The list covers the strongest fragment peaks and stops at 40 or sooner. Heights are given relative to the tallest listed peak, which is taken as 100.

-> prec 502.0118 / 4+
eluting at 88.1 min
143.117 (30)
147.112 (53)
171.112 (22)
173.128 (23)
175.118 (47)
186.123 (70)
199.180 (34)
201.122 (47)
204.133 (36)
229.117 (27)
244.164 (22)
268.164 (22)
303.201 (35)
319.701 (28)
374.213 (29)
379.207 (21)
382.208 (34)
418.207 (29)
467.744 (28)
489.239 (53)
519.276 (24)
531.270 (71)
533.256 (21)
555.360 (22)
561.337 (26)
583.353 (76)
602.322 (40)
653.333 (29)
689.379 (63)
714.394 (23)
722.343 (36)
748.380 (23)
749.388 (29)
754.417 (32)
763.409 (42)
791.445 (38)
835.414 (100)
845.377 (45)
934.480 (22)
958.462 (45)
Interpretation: LLRAEMEDLVSSKDDVGK
Probability correct: 0.99
Modifications: none
Molecular formula: C84H145N23O31S
Mass error: -0.8 ppm
Share of listed intensity explained: 41%
Peak identities:
143.117 (30) "unknown"
147.112 (53) "y1"
171.112 (22) "unknown"
173.128 (23) "unknown"
175.118 (47) "unknown"
186.123 (70) "y2-18"
199.180 (34) "a2"
201.122 (47) "unknown"
204.133 (36) "y2"
229.117 (27) "unknown"
244.164 (22) "unknown"
268.164 (22) "unknown"
303.201 (35) "y3"
319.701 (28) "unknown"
374.213 (29) "unknown"
379.207 (21) "unknown"
382.208 (34) "unknown"
418.207 (29) "y8(2+)"
467.744 (28) "y9(2+)"
489.239 (53) "unknown"
519.276 (24) "unknown"
531.270 (71) "unknown"
533.256 (21) "y5"
555.360 (22) "a5"
561.337 (26) "unknown"
583.353 (76) "b5"
602.322 (40) "unknown"
653.333 (29) "unknown"
689.379 (63) "unknown"
714.394 (23) "b6"
722.343 (36) "unknown"
748.380 (23) "y7"
749.388 (29) "unknown"
754.417 (32) "unknown"
763.409 (42) "unknown"
791.445 (38) "unknown"
835.414 (100) "y8"
845.377 (45) "unknown"
934.480 (22) "y9"
958.462 (45) "b8"

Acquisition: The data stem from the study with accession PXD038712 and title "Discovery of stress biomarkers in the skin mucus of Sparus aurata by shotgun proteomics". Taxon: Sparus aurata. Gilthead seabream were exposed to mild and more intense levels of different stressors (overcrowding, repeated net-handling, hypoxia) in triplicate tanks, with four fish per tank sampled. Skin mucus proteomes were profiled by shotgun proteomics to find minimally invasive stress biomarkers and stress-related pathway changes. The sample: material: skin mucus; treatment: hypoxia. Digest: trypsin. MS/MS acquired on Q Exactive.